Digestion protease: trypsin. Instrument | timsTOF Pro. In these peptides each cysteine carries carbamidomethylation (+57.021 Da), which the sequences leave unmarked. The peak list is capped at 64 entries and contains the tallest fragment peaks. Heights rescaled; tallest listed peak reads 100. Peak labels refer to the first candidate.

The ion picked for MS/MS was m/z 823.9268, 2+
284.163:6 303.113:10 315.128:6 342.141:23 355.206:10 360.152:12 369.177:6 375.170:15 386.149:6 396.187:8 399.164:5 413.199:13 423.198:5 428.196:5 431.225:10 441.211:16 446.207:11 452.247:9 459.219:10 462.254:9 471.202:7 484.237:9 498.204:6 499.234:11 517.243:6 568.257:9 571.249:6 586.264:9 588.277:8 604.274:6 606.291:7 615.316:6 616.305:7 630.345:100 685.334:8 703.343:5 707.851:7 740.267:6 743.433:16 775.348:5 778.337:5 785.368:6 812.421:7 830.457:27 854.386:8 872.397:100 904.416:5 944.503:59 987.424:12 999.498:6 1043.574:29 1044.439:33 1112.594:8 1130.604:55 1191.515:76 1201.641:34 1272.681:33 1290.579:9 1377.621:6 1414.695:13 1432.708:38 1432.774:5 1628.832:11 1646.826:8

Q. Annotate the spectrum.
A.
| m/z | ion |
|---|---|
| 462.254 | y(4) |
| 630.345 | y(6) +PA |
| 743.433 | y(7) +L |
| 830.457 | y(8) +S |
| 944.503 | y(9) +N |
| 1043.574 | y(10) +V |
| 1130.604 | y(11) +S |
| 1201.641 | y(12) +A |
| 1272.681 | y(13) +A |
| 1432.708 | y(14) +C |
| 375.170 | b(3) +TLC |
| 446.207 | b(4) +A |
| 517.243 | b(5) +A |
| 604.274 | b(6) +S |
| 703.343 | b(7) +V |
| 904.416 | b(9) +NS |
| 1112.594 | y(11)-H2O |
| 1414.695 | y(14)-H2O |
| 707.851 | y(14)-H2O^2 |
| 428.196 | b(4)-H2O |
| 499.234 | b(5)-H2O |
| 586.264 | b(6)-H2O |
| 685.334 | b(7)-H2O |
| 999.498 | b(10)-H2O |
| 303.113 | internal CAA |
| 484.237 | internal PASID |

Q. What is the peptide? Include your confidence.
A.
#1 TLCAASVNSLPASIDK | 0.99

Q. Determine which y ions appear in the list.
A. y4, y6, y7, y8, y9, y10, y11, y12, y13 and y14.

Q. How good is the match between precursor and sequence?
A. By calculation the m/z is 823.9245, which means an error of +2.7 ppm.

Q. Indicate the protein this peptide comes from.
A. Uncharacterized protein (LOC116042790, A0A8C9WZR1, Sander lucioperca), residues 1144 to 1159.